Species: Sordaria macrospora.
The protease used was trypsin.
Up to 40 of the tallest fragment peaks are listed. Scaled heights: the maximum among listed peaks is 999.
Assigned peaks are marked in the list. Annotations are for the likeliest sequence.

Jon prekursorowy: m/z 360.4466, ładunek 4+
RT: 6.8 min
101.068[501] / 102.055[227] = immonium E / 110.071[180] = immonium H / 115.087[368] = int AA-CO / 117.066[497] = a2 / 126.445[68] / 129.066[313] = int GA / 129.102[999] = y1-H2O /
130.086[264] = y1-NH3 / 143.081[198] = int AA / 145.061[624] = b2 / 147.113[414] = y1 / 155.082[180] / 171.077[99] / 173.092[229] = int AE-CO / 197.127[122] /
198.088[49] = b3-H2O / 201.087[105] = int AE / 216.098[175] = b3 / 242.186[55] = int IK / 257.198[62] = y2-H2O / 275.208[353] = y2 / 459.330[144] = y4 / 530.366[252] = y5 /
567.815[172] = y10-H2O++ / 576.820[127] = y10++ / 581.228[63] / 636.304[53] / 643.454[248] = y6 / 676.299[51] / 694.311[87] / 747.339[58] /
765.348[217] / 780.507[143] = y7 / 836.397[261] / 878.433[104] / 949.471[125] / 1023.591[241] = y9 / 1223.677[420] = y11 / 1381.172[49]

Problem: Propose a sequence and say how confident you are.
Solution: SGAAENEHLAAIKK 99%

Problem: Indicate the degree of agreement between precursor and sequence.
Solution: The theoretical m/z is 360.4467, which gives an error of -0.2 ppm.

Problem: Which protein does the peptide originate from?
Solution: Peroxisomal hydratase-dehydrogenase-epimerase (SMACR_09269, A0A8S8ZHD1), residues 604 to 617.

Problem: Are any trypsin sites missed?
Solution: 1, C-terminal to K13.